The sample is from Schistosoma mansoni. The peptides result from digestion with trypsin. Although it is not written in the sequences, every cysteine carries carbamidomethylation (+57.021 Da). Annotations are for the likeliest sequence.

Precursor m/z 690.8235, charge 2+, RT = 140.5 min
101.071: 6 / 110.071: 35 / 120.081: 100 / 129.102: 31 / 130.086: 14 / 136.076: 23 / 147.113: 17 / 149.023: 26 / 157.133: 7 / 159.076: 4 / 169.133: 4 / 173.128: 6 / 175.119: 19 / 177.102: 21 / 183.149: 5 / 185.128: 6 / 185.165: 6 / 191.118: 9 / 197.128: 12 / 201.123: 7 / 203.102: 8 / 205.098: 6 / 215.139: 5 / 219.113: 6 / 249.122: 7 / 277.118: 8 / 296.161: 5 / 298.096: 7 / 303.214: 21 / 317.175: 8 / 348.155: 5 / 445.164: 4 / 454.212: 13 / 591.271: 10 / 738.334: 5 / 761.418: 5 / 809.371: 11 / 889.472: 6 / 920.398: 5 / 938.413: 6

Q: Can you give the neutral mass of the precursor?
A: Computed: 1379.632 Da. Method: (m/z − 1.00728) × 2.

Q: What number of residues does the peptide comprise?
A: 11 residues in total.

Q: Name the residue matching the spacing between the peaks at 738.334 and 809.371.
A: The residue mass of alanine (A) is 71.037, which matches the gap of 71.037.

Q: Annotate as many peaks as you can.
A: immonium Q 101.071, immonium H 110.071, immonium F 120.081, y1-18 129.102, y1-17 130.086, y1 147.113, int IA-28 157.133, int IA 185.128, int AF-28 191.118, a2 197.128, int AF 219.113, int FE-28 249.122, int FE 277.118, b3 296.161, int HC 298.096, int AFE 348.155, int FHC 445.164, y3 454.212, y4 591.271, y5 738.334, y6 809.371, y7-18 920.398, y7 938.413

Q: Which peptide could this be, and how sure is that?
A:
* [Gln->pyro-Glu]-QIAFEAFHCFK - 99%

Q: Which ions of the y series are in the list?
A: y1, y3, y4, y5, y6 and y7.

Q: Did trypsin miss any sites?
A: No missed cleavages.

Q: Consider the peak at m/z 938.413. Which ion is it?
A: The peak at m/z 938.413 belongs to y7, i.e. the last 7 residues (EAFHCFK), charge 1+.

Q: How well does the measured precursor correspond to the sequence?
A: The expected m/z is 690.8239, making the error -0.6 ppm.